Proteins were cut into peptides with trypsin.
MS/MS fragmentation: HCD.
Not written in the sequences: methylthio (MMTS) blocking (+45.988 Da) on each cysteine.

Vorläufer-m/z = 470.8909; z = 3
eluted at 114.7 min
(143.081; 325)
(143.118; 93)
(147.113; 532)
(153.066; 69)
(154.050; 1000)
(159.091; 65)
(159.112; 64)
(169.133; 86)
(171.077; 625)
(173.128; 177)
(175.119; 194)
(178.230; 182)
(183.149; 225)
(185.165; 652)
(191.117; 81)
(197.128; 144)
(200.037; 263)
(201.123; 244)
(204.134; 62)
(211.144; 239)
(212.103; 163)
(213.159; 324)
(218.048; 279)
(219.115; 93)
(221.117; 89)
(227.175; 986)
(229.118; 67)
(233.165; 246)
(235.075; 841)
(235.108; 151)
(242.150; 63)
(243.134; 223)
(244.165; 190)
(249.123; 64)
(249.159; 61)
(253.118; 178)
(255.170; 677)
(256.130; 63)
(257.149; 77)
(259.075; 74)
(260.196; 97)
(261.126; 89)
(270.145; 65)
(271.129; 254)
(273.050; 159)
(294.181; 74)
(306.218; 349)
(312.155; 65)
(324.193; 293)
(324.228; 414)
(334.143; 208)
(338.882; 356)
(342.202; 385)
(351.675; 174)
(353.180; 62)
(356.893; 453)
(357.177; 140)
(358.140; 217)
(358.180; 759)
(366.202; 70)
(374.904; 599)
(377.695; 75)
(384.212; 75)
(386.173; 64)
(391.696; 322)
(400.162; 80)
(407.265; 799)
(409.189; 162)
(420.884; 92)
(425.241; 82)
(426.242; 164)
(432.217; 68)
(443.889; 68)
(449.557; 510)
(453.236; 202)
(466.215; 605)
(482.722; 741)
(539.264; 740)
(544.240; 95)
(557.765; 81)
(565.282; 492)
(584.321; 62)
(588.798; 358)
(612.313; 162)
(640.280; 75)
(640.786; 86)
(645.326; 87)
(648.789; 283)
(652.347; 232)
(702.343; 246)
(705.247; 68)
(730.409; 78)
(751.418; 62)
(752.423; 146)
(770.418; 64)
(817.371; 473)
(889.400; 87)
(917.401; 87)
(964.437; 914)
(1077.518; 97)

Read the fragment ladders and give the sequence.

Converting the precursor at m/z 470.8909 (3+) to neutral mass gives 1409.651 Da.

y ladder, read from the C-terminal end, beginning with water plus a proton (19.018):
y1 147.113: +128.095 = K
y2 260.196: +113.083 = L/I
y3 409.189: +148.993 = C(+45.99)
y4 466.215: +57.026 = G
y5 565.282: +99.067 = V
y6 702.343: +137.061 = H
y7 817.371: +115.028 = D
y8 964.437: +147.066 = F
y9 1077.518: +113.081 = L/I
From the last y ion up to MH+: 333.14 = a gap consistent with F + W

Reading the b ions from the N-terminus, with a proton (1.007) as the start:
b2 235.075: +234.068 = a gap consistent with M(+15.99) + S
b3 334.143: +99.068 = V

Putting the steps together: <gap 234.068>VLFDHVGCLK. This is not a full sequence. L stands for leucine or isoleucine, which have the same mass.

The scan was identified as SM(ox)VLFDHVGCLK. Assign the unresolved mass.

234.068 = SM(ox) (calculated 234.067)
The peptide's calculated mass is 1409.651 Da.

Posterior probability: 99%
Peak identities: {"147.113": "y1 +K", "260.196": "y2 +L", "409.189": "y3 +C", "466.215": "y4 +G", "565.282": "y5 +V", "702.343": "y6 +H", "351.675": "y6^2", "817.371": "y7 +D", "964.437": "y8 +F", "482.722": "y8^2", "1077.518": "y9 +L", "539.264": "y9^2", "588.798": "y10^2 +V", "235.075": "b2 +SM(ox)", "334.143": "b3 +V", "171.077": "b2-CH4SO", "270.145": "b3-CH4SO", "645.326": "b6-CH4SO", "449.557": "precursor-CH4SO^3", "400.162": "internal FDH"}